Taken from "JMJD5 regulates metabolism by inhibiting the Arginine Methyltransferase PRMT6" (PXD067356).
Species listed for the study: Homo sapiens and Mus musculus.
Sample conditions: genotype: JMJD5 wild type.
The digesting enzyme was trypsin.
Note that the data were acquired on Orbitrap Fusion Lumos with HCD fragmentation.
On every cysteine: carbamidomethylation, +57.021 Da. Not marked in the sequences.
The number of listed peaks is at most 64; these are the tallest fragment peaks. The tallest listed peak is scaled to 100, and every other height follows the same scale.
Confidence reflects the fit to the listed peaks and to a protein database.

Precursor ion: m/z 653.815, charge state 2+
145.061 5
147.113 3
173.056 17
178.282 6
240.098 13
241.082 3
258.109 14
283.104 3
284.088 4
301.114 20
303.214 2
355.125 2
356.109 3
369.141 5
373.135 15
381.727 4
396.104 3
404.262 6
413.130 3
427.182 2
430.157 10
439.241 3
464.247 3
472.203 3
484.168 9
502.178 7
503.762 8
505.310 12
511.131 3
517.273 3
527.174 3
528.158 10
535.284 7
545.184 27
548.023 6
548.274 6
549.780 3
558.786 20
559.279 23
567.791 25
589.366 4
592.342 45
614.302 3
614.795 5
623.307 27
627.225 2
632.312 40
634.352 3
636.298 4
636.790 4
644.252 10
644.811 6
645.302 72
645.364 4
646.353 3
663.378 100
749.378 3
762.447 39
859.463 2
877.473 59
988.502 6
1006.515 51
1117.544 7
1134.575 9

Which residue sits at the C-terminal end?
Lysine, written K.

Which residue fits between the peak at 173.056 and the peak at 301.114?
The peaks are 128.058 apart, matching glutamine (Q) with residue mass 128.059.

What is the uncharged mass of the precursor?
1305.615 Da, which is the difference m/z − 1.00728 multiplied by 2.

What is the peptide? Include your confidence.
[+43.0058]-EQEDVASTTRK, probability 90%

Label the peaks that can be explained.
145.061 -> a1, 147.113 -> y1, 173.056 -> b1, 240.098 -> internal QE-H2O, 258.109 -> internal QE, 283.104 -> b2-H2O, 284.088 -> b2-NH3, 301.114 -> b2, 303.214 -> y2, 355.125 -> internal QED-H2O, 373.135 -> internal QED, 381.727 -> y7^2+, 404.262 -> y3, 413.130 -> b3-NH3, 430.157 -> b3, 439.241 -> y8^2+, 472.203 -> internal QEDV, 503.762 -> y9^2+, 505.310 -> y4, 527.174 -> b4-H2O, 528.158 -> b4-NH3, 545.184 -> b4, 558.786 -> y10-H2O^2+, 559.279 -> y10-NH3^2+, 567.791 -> y10^2+, 592.342 -> y5, 627.225 -> b5-NH3, 644.252 -> b5, 644.811 -> p-H2O^2+, 645.302 -> p-NH3^2+, 645.364 -> y6-H2O, 646.353 -> y6-NH3, 663.378 -> y6, 762.447 -> y7, 859.463 -> y8-H2O, 877.473 -> y8, 988.502 -> y9-H2O, 1006.515 -> y9, 1117.544 -> y10-NH3, 1134.575 -> y10

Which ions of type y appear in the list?
y1, y2, y3, y4, y5, y6, y7, y8, y9 and y10.

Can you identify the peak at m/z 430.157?
For m/z 430.157, the assignment is b3: the first 3 residues (EQE), charge 1+.

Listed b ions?
b1, b2, b3, b4 and b5.

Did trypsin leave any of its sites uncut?
Total missed: 1 (after R10).